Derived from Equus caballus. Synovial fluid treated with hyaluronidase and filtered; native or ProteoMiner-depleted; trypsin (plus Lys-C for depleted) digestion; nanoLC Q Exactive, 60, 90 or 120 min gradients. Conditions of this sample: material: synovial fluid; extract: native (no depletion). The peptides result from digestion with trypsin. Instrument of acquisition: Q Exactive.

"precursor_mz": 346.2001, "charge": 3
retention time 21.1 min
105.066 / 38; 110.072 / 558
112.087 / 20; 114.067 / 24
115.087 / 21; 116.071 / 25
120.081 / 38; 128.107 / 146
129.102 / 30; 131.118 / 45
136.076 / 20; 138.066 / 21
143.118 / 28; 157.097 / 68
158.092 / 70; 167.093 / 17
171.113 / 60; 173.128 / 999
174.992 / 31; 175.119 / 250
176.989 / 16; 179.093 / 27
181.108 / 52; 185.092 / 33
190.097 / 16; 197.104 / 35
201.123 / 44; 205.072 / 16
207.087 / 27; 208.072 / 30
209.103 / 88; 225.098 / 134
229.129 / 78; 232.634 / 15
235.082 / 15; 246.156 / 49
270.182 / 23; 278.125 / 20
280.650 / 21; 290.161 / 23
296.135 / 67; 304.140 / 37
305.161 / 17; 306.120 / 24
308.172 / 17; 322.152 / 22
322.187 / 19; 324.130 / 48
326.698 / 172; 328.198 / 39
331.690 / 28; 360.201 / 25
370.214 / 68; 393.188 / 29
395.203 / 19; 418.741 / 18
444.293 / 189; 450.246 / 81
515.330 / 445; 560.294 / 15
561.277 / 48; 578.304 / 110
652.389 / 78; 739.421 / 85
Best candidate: SIPSHAVVAR - 0.90
Elemental formula: C45H77N15O13 | Bonds covered: 7 of 9 | Precursor neutral mass: 1035.578 Da | Stretches of unproven order: S1-I2
Labelled peaks: 110.07 imm. H | 112.09 imm. R-NH3 | 143.12 int AV-CO | 157.10 int PS-CO | 158.09 y_1-NH3 | 171.11 int AV | 173.13 a_2 | 175.12 y_1 | 181.11 int HA-CO | 185.09 int PS | 197.10 int SH-CO | 201.12 b_2 | 207.09 int SH-H2O | 209.10 int HA | 225.10 int SH | 229.13 y_2-NH3 | 246.16 y_2 | 270.18 a_3 | 278.13 int SHA-H2O | 296.14 int SHA | 304.14 int PSH-H2O | 308.17 int HAV | 322.15 int PSH | 326.70 y_6++ | 328.20 y_3-NH3 | 370.21 y_7++ | 393.19 int PSHA | 395.20 int SHAV | 418.74 y_8++ | 444.29 y_4 | 515.33 y_5 | 652.39 y_6 | 739.42 y_7